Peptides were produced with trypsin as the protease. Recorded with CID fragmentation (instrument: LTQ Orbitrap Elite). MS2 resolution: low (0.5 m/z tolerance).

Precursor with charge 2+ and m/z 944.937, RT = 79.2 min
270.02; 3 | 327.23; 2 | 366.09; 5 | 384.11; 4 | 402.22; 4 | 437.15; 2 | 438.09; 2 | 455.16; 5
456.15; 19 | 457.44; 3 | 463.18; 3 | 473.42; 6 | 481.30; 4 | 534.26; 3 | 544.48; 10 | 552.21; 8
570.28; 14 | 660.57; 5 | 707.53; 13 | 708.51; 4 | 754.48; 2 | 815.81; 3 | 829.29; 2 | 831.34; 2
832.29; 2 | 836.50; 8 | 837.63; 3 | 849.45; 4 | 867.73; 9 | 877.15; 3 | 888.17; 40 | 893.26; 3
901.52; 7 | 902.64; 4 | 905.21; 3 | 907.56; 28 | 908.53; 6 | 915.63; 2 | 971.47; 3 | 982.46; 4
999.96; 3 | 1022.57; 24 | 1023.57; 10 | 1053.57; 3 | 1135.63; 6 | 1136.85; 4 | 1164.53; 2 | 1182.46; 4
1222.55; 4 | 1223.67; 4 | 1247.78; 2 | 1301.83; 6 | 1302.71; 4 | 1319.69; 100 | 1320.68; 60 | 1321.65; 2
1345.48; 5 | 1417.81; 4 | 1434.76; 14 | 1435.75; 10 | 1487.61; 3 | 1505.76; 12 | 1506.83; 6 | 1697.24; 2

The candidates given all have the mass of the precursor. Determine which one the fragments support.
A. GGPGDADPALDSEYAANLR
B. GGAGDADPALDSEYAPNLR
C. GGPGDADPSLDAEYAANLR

C, namely GGPGDADPSLDAEYAANLR. The b and y ion matches total 18 for A, 7 for B and 24 for C.

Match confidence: 99%
Fragment assignments:
384.11 b5
402.22 y3
437.15 b6-H2O
455.16 b6
473.42 y4
544.48 y5
552.21 b7-H2O
570.28 b7
660.57 y12++
707.53 y6
708.51 y6 isotope
754.48 b9
836.50 y7
837.63 y7 isotope
849.45 b10-H2O
888.17 y17++
907.56 y8
908.53 y8 isotope
982.46 b11
1022.57 y9
1023.57 y9 isotope
1053.57 b12
1135.63 y10
1164.53 b13-H2O
1182.46 b13
1301.83 y12-H2O
1319.69 y12
1320.68 y12 isotope
1345.48 b14
1417.81 y13-NH3
1434.76 y13
1435.75 y13 isotope
1487.61 b16
1505.76 y14
1506.83 y14 isotope